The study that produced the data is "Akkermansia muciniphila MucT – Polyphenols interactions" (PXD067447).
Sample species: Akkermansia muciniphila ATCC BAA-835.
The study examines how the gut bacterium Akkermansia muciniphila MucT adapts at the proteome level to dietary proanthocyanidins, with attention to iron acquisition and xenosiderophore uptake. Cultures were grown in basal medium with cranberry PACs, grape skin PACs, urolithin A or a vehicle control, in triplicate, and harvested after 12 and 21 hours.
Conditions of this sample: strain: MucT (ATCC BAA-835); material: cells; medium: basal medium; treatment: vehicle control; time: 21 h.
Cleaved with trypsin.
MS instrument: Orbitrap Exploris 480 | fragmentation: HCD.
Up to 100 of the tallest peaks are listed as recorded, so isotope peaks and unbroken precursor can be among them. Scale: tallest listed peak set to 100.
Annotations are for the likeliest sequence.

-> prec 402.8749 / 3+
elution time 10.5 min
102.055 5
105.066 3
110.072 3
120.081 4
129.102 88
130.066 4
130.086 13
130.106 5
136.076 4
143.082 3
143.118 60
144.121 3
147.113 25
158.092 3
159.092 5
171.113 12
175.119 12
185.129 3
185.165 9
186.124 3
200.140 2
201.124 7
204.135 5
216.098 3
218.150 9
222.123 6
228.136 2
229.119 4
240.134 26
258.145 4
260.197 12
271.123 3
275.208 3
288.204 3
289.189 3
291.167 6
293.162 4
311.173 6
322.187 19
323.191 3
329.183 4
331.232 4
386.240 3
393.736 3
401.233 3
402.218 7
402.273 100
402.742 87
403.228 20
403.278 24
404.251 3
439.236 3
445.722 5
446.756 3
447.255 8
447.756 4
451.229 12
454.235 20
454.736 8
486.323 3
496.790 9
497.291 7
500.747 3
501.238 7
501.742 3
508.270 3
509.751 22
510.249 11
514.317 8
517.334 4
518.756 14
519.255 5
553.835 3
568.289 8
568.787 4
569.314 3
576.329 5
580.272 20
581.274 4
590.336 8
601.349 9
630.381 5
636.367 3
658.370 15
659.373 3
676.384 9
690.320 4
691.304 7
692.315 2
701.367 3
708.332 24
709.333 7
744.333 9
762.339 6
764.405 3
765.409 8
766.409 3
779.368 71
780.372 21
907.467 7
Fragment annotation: 175.119 y1, 322.187 y2, 451.229 y3, 580.272 y4, 708.332 y5, 779.368 y6, 907.467 y7, 454.235 y7^2, 518.756 y8^2, 568.289 y9^2, 171.113 b2, 158.092 y1-17, 690.320 y5-18, 691.304 y5-17, 762.339 y6-17, 445.722 y7-17^2, 509.751 y8-18^2, 143.118 a2, 200.140 int KA, 201.124 int VE-28, 229.119 int VE, 240.134 int EK-18, 258.145 int EK, 311.173 int EKA-18, 329.183 int EKA, 102.055 E immonium, 120.081 F immonium, 144.121 a2 iso1, 323.191 y2 iso1, 454.736 y7^2 iso1, 510.249 y8-18^2 iso1, 519.255 y8^2 iso1, 568.787 y9^2 iso1, 581.274 y4 iso1, 709.333 y5 iso1, 780.372 y6 iso1
Peptide call: AVEKAQEEFR (0.99)
Mods: none
Formula: C52H83N15O18
Monoisotopic mass: 1205.6041 Da
Matched intensity: 42%
Bonds covered: 9 of 9
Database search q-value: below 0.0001
From protein: enoyl-[acyl-carrier-protein] reductase (Amuc_1190, B2URD0)
Location: 313-322
Taxon: Akkermansia muciniphila
Neutral mass: 1205.603 Da
Residues the ladder does not order: none